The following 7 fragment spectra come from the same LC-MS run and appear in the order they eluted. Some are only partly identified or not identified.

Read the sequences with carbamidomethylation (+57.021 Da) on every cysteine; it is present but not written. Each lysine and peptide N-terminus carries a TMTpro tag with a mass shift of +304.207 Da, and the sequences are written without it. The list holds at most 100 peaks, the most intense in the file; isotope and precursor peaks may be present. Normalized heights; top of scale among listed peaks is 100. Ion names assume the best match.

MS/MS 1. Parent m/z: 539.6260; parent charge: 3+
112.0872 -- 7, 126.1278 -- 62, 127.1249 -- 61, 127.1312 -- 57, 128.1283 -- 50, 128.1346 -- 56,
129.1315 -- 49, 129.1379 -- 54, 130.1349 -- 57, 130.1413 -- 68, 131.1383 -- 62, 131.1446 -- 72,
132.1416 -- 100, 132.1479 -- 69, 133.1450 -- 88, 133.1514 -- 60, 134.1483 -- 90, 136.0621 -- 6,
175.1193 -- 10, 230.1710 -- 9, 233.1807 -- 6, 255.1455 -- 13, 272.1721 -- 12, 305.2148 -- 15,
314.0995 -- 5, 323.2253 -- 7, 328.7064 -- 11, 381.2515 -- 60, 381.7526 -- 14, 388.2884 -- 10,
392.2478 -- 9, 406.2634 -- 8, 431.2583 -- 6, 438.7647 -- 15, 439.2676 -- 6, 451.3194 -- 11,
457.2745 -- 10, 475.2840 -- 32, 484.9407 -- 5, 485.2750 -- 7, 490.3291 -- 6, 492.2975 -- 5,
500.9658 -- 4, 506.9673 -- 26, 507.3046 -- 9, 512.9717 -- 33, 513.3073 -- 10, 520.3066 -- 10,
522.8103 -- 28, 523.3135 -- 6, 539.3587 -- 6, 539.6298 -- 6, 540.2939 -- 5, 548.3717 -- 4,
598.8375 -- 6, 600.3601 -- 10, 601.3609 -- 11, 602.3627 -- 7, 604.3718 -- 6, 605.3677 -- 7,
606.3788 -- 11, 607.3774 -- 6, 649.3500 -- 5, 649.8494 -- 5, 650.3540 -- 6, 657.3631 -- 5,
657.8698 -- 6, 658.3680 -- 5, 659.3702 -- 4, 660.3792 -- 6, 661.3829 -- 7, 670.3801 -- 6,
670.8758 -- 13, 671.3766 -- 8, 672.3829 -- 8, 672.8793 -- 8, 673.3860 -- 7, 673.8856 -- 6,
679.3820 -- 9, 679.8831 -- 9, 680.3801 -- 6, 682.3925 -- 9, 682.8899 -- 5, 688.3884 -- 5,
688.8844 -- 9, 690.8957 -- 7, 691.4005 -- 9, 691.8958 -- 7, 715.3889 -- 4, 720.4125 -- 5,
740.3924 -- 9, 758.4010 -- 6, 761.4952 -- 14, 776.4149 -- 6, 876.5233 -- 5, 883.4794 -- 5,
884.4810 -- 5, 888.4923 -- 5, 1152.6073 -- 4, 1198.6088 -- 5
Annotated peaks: 175.1193: y1; 272.1721: y2; 761.4952: y4; 381.2515: y4(2+); 876.5233: y5; 438.7647: y5(2+); 522.8103: y7(2+); 406.2634: b1; 255.1455: y2-17; 475.2840: b2-98; 758.4010: b5-98; 506.9673: parent-98(3+); 539.6298: parent(3+); 112.0872: R-17 immonium; 305.2148: intact tag; 126.1278: tag reporter; 127.1249: tag reporter; 127.1312: tag reporter; 128.1283: tag reporter; 128.1346: tag reporter; 129.1315: tag reporter; 129.1379: tag reporter; 130.1349: tag reporter; 130.1413: tag reporter; 131.1383: tag reporter; 131.1446: tag reporter; 132.1416: tag reporter; 132.1479: tag reporter; 133.1450: tag reporter; 133.1514: tag reporter; 134.1483: tag reporter; 381.7526: y4(2+) M+1; 439.2676: y5(2+) M+1; 507.3046: parent-98(3+) M+1; 523.3135: y7(2+) M+1
Best match: TS[Phospho]PADGKPR - very high, 99%
Monoisotopic mass: 1615.8580 Da
Protein: Ankyrin-3 (ANK3, Q12955)
Protein positions: 4332-4340
Species: Homo sapiens
Order not shown by the fragments: P3-A4, G6-K7

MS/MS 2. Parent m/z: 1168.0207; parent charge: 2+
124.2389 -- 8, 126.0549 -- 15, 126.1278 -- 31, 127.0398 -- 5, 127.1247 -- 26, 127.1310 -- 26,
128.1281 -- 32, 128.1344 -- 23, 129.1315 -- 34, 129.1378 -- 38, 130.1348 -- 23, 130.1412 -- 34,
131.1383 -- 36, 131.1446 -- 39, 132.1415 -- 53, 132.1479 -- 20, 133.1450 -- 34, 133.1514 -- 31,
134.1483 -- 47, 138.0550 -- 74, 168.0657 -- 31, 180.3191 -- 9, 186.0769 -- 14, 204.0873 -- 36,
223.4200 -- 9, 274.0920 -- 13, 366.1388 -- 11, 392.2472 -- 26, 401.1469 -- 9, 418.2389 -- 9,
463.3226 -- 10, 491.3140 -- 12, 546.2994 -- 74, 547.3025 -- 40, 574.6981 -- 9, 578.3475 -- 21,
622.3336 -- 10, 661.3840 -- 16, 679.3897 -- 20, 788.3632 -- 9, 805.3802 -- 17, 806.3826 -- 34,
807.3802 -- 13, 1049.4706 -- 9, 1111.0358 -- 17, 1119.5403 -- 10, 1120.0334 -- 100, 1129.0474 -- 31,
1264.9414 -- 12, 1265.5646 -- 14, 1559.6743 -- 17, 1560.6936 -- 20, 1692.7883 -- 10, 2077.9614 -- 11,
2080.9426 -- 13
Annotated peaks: 418.2389: y4; 546.2994: y6; 805.3802: y9; 392.2472: b1; 491.3140: b2; 578.3475: b3; 679.3897: b4; 661.3840: b4-18; 463.3226: a2; 126.1278: tag reporter; 127.1247: tag reporter; 127.1310: tag reporter; 128.1281: tag reporter; 128.1344: tag reporter; 129.1315: tag reporter; 129.1378: tag reporter; 130.1348: tag reporter; 130.1412: tag reporter; 131.1383: tag reporter; 131.1446: tag reporter; 132.1415: tag reporter; 132.1479: tag reporter; 133.1450: tag reporter; 133.1514: tag reporter; 134.1483: tag reporter; 547.3025: y6 M+1
Best match: SVSTPS[Phospho]EAGSQDSGDGAVGSR - low, 55%; or SVSTPSEAGS[Phospho]QDSGDGAVGSR - very low, 25%; or SVST[Phospho]PSEAGSQDSGDGAVGSR - very low, 5%
Protein: Cytoplasmic dynein 1 intermediate chain 2 (DYNC1I2, Q13409)
Protein positions: 92-112
Species: Homo sapiens

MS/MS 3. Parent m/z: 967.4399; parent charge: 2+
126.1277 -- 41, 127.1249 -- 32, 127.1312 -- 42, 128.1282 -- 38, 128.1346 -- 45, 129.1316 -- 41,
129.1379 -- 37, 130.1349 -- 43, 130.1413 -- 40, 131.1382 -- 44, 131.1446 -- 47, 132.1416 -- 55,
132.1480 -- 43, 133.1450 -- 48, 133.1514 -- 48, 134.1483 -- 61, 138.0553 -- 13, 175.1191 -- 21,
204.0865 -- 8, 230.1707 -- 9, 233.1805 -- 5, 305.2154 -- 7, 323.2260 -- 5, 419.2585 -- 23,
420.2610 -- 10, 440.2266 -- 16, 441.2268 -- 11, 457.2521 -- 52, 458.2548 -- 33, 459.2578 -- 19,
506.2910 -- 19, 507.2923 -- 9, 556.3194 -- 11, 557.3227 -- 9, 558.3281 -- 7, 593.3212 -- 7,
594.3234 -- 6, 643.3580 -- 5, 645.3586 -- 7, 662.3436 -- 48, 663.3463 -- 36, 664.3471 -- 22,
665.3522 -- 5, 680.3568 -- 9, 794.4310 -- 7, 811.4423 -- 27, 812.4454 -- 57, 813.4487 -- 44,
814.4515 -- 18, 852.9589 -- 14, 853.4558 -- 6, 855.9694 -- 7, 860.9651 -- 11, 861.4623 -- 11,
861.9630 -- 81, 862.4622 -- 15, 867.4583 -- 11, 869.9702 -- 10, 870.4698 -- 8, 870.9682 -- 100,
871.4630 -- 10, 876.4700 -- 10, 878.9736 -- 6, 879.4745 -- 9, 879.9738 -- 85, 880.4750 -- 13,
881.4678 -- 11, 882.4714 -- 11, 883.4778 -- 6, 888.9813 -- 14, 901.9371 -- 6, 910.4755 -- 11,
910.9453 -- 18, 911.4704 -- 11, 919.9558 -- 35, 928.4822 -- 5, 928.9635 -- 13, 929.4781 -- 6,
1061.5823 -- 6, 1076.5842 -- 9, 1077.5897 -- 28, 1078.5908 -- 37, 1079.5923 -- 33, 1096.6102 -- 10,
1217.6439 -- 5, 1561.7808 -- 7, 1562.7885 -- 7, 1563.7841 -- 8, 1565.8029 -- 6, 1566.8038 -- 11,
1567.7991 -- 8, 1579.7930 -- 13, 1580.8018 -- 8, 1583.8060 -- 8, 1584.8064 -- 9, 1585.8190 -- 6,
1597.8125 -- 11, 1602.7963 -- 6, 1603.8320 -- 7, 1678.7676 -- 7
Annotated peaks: 175.1191: y1; 457.2521: y4; 556.3194: y5; 643.3580: y6; 811.4423: y8; 419.2585: b1; 506.2910: b2; 593.3212: b3; 440.2266: y4-17; 1076.5842: y11-98; 662.3436: b4-98; 305.2154: intact tag; 126.1277: tag reporter; 127.1249: tag reporter; 127.1312: tag reporter; 128.1282: tag reporter; 128.1346: tag reporter; 129.1316: tag reporter; 129.1379: tag reporter; 130.1349: tag reporter; 130.1413: tag reporter; 131.1382: tag reporter; 131.1446: tag reporter; 132.1416: tag reporter; 132.1480: tag reporter; 133.1450: tag reporter; 133.1514: tag reporter; 134.1483: tag reporter; 420.2610: b1 M+1; 458.2548: y4 M+1; 459.2578: y4 M+2; 507.2923: b2 M+1; 663.3463: b4-98 M+1; 664.3471: b4-98 M+2; 665.3522: b4-98 M+3
Best match: NSSS[Phospho]PVS[Phospho]PASVPGQR - very high, 98%
Monoisotopic mass: 1932.8668 Da
Protein: Probable E3 ubiquitin-protein ligase IRF2BPL (IRF2BPL, Q9H1B7)
Protein positions: 656-670
Species: Homo sapiens
Order not shown by the fragments: S4-S7, P8-A9, P12-Q14

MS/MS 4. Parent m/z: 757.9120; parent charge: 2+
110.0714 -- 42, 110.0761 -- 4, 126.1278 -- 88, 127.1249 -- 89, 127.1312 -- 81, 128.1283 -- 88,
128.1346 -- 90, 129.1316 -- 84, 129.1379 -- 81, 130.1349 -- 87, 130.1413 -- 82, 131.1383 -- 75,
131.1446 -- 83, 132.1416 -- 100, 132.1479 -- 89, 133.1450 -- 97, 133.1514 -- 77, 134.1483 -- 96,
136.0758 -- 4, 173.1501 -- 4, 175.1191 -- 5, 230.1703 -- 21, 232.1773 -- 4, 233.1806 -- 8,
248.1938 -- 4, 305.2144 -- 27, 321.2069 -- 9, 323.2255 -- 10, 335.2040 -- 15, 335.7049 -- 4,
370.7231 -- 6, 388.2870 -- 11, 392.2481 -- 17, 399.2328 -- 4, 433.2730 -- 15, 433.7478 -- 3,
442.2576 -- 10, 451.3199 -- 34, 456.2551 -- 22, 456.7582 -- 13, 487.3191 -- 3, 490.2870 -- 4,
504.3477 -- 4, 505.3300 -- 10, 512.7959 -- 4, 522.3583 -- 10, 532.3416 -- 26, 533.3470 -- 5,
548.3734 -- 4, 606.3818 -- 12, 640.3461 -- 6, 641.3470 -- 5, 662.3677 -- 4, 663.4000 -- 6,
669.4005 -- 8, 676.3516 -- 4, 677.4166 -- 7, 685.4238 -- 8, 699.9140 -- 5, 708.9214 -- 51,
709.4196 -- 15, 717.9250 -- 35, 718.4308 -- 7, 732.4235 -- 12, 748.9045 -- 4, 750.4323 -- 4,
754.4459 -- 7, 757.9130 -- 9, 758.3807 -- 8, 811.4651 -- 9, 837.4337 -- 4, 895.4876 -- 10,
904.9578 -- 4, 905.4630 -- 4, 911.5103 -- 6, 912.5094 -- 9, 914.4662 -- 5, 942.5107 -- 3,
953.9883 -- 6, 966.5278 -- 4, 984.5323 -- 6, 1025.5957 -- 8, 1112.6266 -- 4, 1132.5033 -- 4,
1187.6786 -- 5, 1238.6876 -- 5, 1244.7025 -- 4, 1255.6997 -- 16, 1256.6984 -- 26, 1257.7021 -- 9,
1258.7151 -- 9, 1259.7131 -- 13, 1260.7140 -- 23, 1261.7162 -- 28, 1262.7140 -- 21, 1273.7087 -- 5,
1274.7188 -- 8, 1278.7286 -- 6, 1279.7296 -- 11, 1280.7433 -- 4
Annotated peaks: 451.3199: y1; 522.3583: y2; 685.4238: y3; 392.2481: b1; 505.3300: b2; 606.3818: b3; 663.4000: b4; 504.3477: y2-18; 754.4459: y4-98; 811.4651: y5-98; 912.5094: y6-98; 1025.5957: y7-98; 487.3191: b2-18; 732.4235: b5-98; 895.4876: b6-98; 966.5278: b7-98; 708.9214: parent-98(2+); 748.9045: parent-18(2+); 757.9130: parent(2+); 136.0758: Y immonium; 305.2144: intact tag; 126.1278: tag reporter; 127.1249: tag reporter; 127.1312: tag reporter; 128.1283: tag reporter; 128.1346: tag reporter; 129.1316: tag reporter; 129.1379: tag reporter; 130.1349: tag reporter; 130.1413: tag reporter; 131.1383: tag reporter; 131.1446: tag reporter; 132.1416: tag reporter; 132.1479: tag reporter; 133.1450: tag reporter; 133.1514: tag reporter; 134.1483: tag reporter; 709.4196: parent-98(2+) M+1
Best match: SLTGS[Phospho]YAK - very high, 99%
Monoisotopic mass: 1513.8039 Da
Protein: Centriolar coiled-coil protein of 110 kDa (CCP110, O43303)
Protein positions: 356-363
Species: Homo sapiens
Order not shown by the fragments: none

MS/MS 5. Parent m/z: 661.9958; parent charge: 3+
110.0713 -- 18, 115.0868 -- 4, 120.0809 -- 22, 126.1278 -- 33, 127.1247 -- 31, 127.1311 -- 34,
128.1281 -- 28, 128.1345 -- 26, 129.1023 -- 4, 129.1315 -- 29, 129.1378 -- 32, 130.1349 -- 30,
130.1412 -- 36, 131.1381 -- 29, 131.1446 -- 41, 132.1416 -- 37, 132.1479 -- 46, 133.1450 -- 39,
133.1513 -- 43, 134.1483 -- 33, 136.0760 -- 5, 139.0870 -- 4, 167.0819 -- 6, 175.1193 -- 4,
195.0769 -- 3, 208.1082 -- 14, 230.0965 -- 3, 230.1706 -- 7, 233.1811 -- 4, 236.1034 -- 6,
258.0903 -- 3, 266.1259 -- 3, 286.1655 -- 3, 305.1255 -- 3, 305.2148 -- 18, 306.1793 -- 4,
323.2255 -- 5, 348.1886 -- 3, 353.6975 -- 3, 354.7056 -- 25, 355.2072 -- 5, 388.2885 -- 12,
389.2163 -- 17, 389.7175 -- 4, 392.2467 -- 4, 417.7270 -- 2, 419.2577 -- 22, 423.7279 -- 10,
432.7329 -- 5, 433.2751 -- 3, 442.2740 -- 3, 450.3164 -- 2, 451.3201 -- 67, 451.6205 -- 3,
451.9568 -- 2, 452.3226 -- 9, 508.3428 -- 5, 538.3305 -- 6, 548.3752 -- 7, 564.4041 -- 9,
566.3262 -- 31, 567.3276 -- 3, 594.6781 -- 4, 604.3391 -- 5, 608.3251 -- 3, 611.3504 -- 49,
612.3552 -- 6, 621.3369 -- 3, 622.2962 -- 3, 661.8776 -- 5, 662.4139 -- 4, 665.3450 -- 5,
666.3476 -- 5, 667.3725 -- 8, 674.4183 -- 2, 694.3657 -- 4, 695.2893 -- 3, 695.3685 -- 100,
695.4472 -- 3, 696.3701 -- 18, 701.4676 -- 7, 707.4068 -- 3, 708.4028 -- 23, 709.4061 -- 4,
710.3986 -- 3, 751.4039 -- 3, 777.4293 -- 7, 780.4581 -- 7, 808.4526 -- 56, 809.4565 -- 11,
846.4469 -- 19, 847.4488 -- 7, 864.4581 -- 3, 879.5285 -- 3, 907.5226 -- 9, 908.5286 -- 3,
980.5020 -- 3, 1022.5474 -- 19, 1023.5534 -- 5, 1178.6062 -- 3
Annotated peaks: 451.3201: y1; 611.3504: y2; 306.1793: y2(2+); 708.4028: y3; 354.7056: y3(2+); 419.2577: b1; 566.3262: b2; 695.3685: b3; 808.4526: b4; 907.5226: b5; 1022.5474: b6; 777.4293: y4-98; 389.2163: y4-98(2+); 864.4581: y5-98; 432.7329: y5-98(2+); 1178.6062: b8-98; 538.3305: a2; 667.3725: a3; 780.4581: a4; 879.5285: a5; 230.0965: internal PC-28; 258.0903: internal PC; 120.0809: F immonium; 305.2148: intact tag; 126.1278: tag reporter; 127.1247: tag reporter; 127.1311: tag reporter; 128.1281: tag reporter; 128.1345: tag reporter; 129.1315: tag reporter; 129.1378: tag reporter; 130.1349: tag reporter; 130.1412: tag reporter; 131.1381: tag reporter; 131.1446: tag reporter; 132.1416: tag reporter; 132.1479: tag reporter; 133.1450: tag reporter; 133.1513: tag reporter; 134.1483: tag reporter; 355.2072: y3(2+) M+1; 389.7175: y4-98(2+) M+1; 452.3226: y1 M+1; 567.3276: b2 M+1; 612.3552: y2 M+1; 696.3701: b3 M+1; 709.4061: y3 M+1; 809.4565: b4 M+1; 908.5286: b5 M+1; 1023.5534: b6 M+1
Best match: NFELVDSS[Phospho]PCK - very high, 98%
Monoisotopic mass: 1982.9670 Da
Protein: Serine/threonine-protein kinase greatwall (MASTL, Q96GX5)
Protein positions: 446-456
Species: Homo sapiens
Order not shown by the fragments: S7-S8

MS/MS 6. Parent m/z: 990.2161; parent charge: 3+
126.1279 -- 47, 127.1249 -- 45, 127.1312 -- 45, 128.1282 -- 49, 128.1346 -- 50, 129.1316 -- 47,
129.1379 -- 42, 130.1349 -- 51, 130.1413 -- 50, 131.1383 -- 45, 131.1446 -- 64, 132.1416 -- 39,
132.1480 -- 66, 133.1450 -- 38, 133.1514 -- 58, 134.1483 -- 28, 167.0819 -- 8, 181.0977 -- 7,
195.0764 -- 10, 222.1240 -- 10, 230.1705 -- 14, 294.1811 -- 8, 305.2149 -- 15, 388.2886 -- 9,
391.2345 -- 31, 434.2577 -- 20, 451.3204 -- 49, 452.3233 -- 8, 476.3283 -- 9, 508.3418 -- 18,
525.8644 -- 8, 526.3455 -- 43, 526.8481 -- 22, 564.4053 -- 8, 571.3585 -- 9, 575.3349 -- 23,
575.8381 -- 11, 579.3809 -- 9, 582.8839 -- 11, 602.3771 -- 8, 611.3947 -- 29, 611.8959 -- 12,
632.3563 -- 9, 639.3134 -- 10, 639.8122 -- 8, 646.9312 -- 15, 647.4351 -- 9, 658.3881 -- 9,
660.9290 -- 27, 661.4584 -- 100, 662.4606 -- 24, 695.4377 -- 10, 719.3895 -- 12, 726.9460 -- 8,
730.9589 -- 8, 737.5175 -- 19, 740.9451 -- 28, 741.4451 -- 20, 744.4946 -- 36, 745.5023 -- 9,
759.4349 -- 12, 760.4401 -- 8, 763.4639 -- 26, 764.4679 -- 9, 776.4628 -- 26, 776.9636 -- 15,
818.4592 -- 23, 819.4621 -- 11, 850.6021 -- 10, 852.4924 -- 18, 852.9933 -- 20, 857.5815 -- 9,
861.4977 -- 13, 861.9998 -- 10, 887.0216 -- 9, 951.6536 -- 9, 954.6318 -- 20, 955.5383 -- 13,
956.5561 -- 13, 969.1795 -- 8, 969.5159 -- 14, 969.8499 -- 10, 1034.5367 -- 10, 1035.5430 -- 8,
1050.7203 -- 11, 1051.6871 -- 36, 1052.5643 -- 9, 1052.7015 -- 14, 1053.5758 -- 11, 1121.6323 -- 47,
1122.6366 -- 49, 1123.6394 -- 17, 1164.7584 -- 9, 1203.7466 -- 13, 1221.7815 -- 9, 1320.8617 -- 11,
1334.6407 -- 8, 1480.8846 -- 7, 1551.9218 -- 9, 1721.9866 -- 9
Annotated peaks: 451.3204: y1; 564.4053: y2; 661.4584: y3; 575.3349: y7(2+); 737.5175: b1; 850.6021: b2; 951.6536: b3; 476.3283: b3(2+); 1050.7203: b4; 525.8644: b4(2+); 1164.7584: b5; 582.8839: b5(2+); 1221.7815: b6; 611.3947: b6(2+); 1320.8617: b7; 660.9290: b7(2+); 1480.8846: b8; 740.9451: b8(2+); 1551.9218: b9; 776.4628: b9(2+); 744.4946: y4-98; 857.5815: y5-98; 954.6318: y6-98; 1051.6871: y7-98; 526.3455: y7-98(2+); 1721.9866: b11-98; 861.4977: b11-98(2+); 305.2149: intact tag; 126.1279: tag reporter; 127.1249: tag reporter; 127.1312: tag reporter; 128.1282: tag reporter; 128.1346: tag reporter; 129.1316: tag reporter; 129.1379: tag reporter; 130.1349: tag reporter; 130.1413: tag reporter; 131.1383: tag reporter; 131.1446: tag reporter; 132.1416: tag reporter; 132.1480: tag reporter; 133.1450: tag reporter; 133.1514: tag reporter; 134.1483: tag reporter; 452.3233: y1 M+1; 526.8481: y7-98(2+) M+1; 575.8381: y7(2+) M+1; 611.8959: b6(2+) M+1; 662.4606: y3 M+1; 741.4451: b8(2+) M+1; 745.5023: y4-98 M+1; 776.9636: b9(2+) M+1; 861.9998: b11-98(2+) M+1
Best match: KLTVNGVCAST[Phospho]PPLT[Phospho]PIK - moderate, 80%; or KLTVNGVCAS[Phospho]TPPLT[Phospho]PIK - very low, 15%
Protein: ERBB receptor feedback inhibitor 1 (ERRFI1, Q9UJM3)
Protein positions: 117-134
Species: Homo sapiens

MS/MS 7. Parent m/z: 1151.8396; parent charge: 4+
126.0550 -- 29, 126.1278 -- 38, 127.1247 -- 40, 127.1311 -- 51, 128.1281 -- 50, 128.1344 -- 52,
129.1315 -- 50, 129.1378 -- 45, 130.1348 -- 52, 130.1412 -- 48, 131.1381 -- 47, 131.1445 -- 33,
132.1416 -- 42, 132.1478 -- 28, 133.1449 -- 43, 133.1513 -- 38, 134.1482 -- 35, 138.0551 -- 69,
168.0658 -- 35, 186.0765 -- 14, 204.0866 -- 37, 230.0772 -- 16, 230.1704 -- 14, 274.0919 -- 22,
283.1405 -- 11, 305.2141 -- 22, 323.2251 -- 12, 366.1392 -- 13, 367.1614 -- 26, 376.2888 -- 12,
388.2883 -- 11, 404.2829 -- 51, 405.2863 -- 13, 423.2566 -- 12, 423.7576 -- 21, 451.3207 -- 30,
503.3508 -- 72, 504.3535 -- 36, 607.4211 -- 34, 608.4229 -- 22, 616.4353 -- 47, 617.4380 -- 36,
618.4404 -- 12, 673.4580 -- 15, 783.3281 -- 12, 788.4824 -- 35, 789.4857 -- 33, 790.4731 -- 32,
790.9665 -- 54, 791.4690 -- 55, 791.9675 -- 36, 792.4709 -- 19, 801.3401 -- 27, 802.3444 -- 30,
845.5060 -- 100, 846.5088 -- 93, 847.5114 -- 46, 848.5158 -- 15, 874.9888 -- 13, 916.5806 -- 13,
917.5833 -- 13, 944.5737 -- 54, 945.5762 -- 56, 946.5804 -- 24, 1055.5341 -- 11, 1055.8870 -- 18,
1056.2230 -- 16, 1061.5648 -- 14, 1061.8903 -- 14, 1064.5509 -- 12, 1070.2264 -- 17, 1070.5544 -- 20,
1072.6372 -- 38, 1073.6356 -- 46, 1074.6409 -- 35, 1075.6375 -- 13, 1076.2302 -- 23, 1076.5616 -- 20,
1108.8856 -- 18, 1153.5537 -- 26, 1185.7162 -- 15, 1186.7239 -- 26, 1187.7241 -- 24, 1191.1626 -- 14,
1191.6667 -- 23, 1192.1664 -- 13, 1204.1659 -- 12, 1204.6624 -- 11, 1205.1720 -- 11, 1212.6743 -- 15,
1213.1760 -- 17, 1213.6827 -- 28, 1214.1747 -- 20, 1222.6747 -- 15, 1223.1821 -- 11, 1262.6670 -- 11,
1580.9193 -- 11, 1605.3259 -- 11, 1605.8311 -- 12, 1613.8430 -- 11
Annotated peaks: 451.3207: y1; 607.4211: y2; 790.4731: y11(2+); 404.2829: b1; 503.3508: b2; 616.4353: b3; 673.4580: b4; 788.4824: b5; 845.5060: b6; 944.5737: b7; 1072.6372: b8; 1185.7162: b9; 376.2888: a1; 916.5806: a7; 230.0772: internal GDG; 367.1614: internal PPGD; 305.2141: intact tag; 126.1278: tag reporter; 127.1247: tag reporter; 127.1311: tag reporter; 128.1281: tag reporter; 128.1344: tag reporter; 129.1315: tag reporter; 129.1378: tag reporter; 130.1348: tag reporter; 130.1412: tag reporter; 131.1381: tag reporter; 131.1445: tag reporter; 132.1416: tag reporter; 132.1478: tag reporter; 133.1449: tag reporter; 133.1513: tag reporter; 134.1482: tag reporter; 405.2863: b1 M+1; 504.3535: b2 M+1; 608.4229: y2 M+1; 617.4380: b3 M+1; 618.4404: b3 M+2; 789.4857: b5 M+1; 846.5088: b6 M+1; 847.5114: b6 M+2; 848.5158: b6 M+3; 917.5833: a7 M+1; 945.5762: b7 M+1; 946.5804: b7 M+2; 1073.6356: b8 M+1; 1074.6409: b8 M+2; 1075.6375: b8 M+3
Best match: VVLGDGVQLPPGDYSTT[Phospho]PGGTLFSTT[Phospho]PGGTRIIYDRK - very low, 10%; or VVLGDGVQLPPGDYS[Phospho]TT[Phospho]PGGTLFSTTPGGTRIIYDRK - very low, 10%; or VVLGDGVQLPPGDYSTT[Phospho]PGGTLFS[Phospho]TTPGGTRIIYDRK - very low, 5%; or VVLGDGVQLPPGDYSTTPGGTLFS[Phospho]TT[Phospho]PGGTRIIYDRK - very low, 5%

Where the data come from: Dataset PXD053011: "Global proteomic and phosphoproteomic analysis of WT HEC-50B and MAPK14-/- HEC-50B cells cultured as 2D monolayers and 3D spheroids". Sample source (organism): Homo sapiens. CSK lysis, reduction/alkylation, LysC/trypsin digestion, TMTpro 16plex labelling, pooling, high pH reversed-phase fractionation, Fe-NTA phosphopeptide enrichment; nanoLC on Aurora C18, 100 min gradient, Orbitrap Exploris 480 turboTMTpro, HCD. Recorded for this sample: strain: HEC-50B; material: cells; time: 12 days culture; extract: phosphopeptides (Fe-NTA enrichment); mixed conditions: wild type and MAPK14 knockout, 2D monolayer and 3D spheroid; fraction: 3. The peptides come from proteins digested with trypsin. Acquisition: HCD on Orbitrap Exploris 480.